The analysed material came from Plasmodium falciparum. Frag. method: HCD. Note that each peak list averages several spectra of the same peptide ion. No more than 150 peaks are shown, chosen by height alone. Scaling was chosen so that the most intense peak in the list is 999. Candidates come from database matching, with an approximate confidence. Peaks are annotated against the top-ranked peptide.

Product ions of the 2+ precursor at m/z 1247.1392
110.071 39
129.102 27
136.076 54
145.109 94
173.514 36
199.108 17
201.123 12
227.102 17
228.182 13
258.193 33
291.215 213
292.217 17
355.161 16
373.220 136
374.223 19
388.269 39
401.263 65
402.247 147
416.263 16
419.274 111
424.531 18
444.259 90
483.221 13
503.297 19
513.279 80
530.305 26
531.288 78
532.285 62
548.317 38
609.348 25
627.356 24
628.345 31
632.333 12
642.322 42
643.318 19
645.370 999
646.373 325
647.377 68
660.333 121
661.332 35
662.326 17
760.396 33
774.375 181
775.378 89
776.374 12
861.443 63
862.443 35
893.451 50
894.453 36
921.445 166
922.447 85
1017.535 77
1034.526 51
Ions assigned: 145.11 intact tag, 199.11 internal PE-28, 201.12 internal LS, 227.10 internal PE, 258.19 b1, 291.22 y1, 292.22 y1+i, 355.16 internal PEQ, 373.22 b2, 374.22 b2+i, 401.26 y2-18, 402.25 y2-17, 416.26 a3, 419.27 y2, 444.26 b3, 503.30 a4, 513.28 b4-18, 530.31 y3-18, 531.29 b4, 548.32 y3, 627.36 y4-18, 628.35 y4-17, 632.33 a5, 642.32 b5-18, 643.32 b5-18+i, 645.37 y4, 646.37 y4+i, 647.38 y4+2i, 660.33 b5, 661.33 b5+i, 662.33 b5+2i, 760.40 y5, 774.38 b6, 775.38 b6+i, 776.37 b6+2i, 861.44 y6, 862.44 y6+i, 893.45 a7, 894.45 a7+i, 921.45 b7, 922.45 b7+i, 1017.54 y8, 1034.53 b8
Likeliest peptide: (itraq4)-IDASENFLSNLQGVTDPEQK(itraq4), 0.99
Modified residues: an iTRAQ 4-plex tag on the N-terminus and an iTRAQ 4-plex tag on K20; Chemical formula: C102[13C]6H173N27[15N]2O38; Theoretical neutral mass: 2492.2638 Da; Intensity explained: 92%; Bond coverage: 15 of 19; Taxon: Plasmodium falciparum; Stretches of unproven order: S9-Q12, G13-V14